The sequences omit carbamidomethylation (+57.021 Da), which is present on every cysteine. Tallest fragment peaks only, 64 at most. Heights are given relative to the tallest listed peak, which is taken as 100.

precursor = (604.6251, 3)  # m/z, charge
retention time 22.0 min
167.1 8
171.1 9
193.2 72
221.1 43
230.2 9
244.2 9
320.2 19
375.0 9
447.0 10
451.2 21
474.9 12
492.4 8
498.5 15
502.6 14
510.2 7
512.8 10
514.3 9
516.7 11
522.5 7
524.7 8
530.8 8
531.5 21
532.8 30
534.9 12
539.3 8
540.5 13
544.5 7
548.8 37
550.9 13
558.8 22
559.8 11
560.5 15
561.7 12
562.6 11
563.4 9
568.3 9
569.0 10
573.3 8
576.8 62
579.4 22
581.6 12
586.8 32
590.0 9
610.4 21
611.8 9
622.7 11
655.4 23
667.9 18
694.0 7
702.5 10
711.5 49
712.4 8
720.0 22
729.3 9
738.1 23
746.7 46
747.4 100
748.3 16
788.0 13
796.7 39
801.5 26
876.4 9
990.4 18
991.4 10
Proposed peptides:
1. GYVASDTKNEPAKGCSK (prob. 0.99)
Modified residues: only the fixed ones
Formula: C75H122N22O28S
Mass error: +0.8 ppm
Explained intensity: 42%
Cleavages seen: 10 of 16
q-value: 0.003
From protein: Elongation factor 1-alpha (PBANKA_1133300, A0A077XDU3)
Residues: 309-325
Measured neutral mass: 1810.853 Da
Order not fixed by the main ion series: G1-Y2, T7-K8, P11-A12, G14-K17
Marked peaks: 193.2: a2, 221.1: b2, 320.2: b3, 451.2: y4, 579.4: y5, 610.4: y11^2, 667.9: y12^2, 711.5: y13^2, 746.7: y14^2, 747.4: y7, 748.3: y7 13C, 796.7: y15^2, 876.4: y8, 990.4: y9, 991.4: y9 13C

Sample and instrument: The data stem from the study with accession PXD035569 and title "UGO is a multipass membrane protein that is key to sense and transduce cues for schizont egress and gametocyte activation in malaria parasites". Sample: Plasmodium berghei ANKA. The sample: strain: ANKA; material: purified gametocytes; extract: co-immunoprecipitation, on-bead trypsin digest. The protease here was trypsin. Acquisition was done on Orbitrap Fusion Lumos. Fragment m/z values are accurate only to about 0.5.